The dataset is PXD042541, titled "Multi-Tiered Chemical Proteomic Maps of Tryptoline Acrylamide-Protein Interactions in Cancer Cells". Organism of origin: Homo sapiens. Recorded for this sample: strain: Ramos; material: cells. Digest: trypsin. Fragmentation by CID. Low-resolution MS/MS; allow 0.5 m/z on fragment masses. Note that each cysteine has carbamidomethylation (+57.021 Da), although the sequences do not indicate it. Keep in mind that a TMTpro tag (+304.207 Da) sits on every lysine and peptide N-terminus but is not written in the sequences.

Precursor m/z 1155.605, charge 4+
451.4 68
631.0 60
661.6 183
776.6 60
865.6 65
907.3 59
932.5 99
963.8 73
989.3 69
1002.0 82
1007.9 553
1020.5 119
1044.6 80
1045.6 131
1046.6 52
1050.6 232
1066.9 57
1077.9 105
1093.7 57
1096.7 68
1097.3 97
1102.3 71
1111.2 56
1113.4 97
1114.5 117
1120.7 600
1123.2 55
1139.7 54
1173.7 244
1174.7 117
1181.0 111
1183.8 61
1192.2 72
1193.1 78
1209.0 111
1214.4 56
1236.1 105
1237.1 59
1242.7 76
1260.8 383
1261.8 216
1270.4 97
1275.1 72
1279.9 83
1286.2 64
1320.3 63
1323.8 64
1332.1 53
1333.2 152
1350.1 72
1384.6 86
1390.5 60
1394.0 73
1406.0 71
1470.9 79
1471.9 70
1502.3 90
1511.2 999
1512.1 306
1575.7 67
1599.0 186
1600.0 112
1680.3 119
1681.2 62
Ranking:
- GYEDYLQSPLQPLM[+15.9949]DN[+0.9840]LESQTYEVFEKDPIK - low, 50%
- GYEDYLQSPLQPLM[+15.9949]DNLESQTYEVFEKDPIK picked at isotope +1 - very low, 30%
- GYEDYLQSPLQPLM[+15.9949]DNLESQ[+0.9840]TYEVFEKDPIK - very low, 5%
What each peak is, taking the likeliest candidate:
451.4 68 y1
631.0 60 ?
661.6 183 y3
776.6 60 y4
865.6 65 ?
907.3 59 ?
932.5 99 b5
963.8 73 ?
989.3 69 y11++
1002.0 82 ?
1007.9 553 y20+++
1020.5 119 ?
1044.6 80 ?
1045.6 131 b6
1046.6 52 b6 iso1
1050.6 232 ?
1066.9 57 ?
1077.9 105 ?
1093.7 57 b16++
1096.7 68 y13++
1097.3 97 ?
1102.3 71 ?
1111.2 56 ?
1113.4 97 ?
1114.5 117 ?
1120.7 600 y23+++
1123.2 55 ?
1139.7 54 ?
1173.7 244 b7
1174.7 117 b7 iso1
1181.0 111 ?
1183.8 61 ?
1192.2 72 ?
1193.1 78 ?
1209.0 111 y5
1214.4 56 ?
1236.1 105 ?
1237.1 59 ?
1242.7 76 b8-H2O
1260.8 383 b8
1261.8 216 b8 iso1
1270.4 97 ?
1275.1 72 ?
1279.9 83 ?
1286.2 64 ?
1320.3 63 ?
1323.8 64 ?
1332.1 53 ?
1333.2 152 y17++
1350.1 72 ?
1384.6 86 ?
1390.5 60 ?
1394.0 73 ?
1406.0 71 ?
1470.9 79 b10
1471.9 70 b10 iso1
1502.3 90 ?
1511.2 999 y20++
1512.1 306 ?
1575.7 67 y21++
1599.0 186 b11
1600.0 112 b11 iso1
1680.3 119 y23++
1681.2 62 ?